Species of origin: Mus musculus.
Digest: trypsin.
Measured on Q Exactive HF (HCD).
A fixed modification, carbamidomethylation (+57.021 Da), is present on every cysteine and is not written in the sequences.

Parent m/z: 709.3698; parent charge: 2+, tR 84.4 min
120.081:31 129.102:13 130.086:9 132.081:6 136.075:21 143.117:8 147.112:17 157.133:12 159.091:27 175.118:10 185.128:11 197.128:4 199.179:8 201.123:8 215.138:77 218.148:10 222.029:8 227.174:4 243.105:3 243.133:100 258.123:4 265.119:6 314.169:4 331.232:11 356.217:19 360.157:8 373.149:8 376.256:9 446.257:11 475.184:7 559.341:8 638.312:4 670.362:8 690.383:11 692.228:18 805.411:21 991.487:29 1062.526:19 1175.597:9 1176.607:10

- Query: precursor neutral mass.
  1416.725 Da, i.e. (m/z − 1.00728) × 2.

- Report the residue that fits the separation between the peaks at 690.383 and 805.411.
  Observed 115.028, residue mass 115.027, matched to aspartate (D).

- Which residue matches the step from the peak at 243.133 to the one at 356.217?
  The step is 113.084; leucine or isoleucine (L/I) has residue mass 113.084 and matches it.

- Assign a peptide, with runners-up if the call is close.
  LELAWDMLDLAK (confidence 0.99)

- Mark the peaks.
  b2 (243.133); a2 (215.138); y8 (991.487); imm(W) (159.091); y7 (805.411); b3 (356.217); y9 (1062.526); y1 (147.112); y1-H2O (129.102); internal LA-CO (157.133); internal LA (185.128); y3 (331.232); y4 (446.257); y6 (690.383); y2 (218.148); y10 iso1 (1176.607); y10 (1175.597); y1-NH3 (130.086); y2-NH3 (201.123); internal DML (360.157); y5 (559.341); internal AWD (373.149); internal DMLD (475.184); internal ELA (314.169); internal AW (258.123)

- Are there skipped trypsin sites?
  The peptide contains none.

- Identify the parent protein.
  Nuclear autoantigenic sperm protein (Nasp, Q99MD9), residues 501 to 512.

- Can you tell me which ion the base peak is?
  The signal at m/z 243.133 is annotated b2: the first 2 residues (LE), charge 1+.

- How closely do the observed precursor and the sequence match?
  The error is -5.1 ppm relative to the theoretical m/z of 709.3734.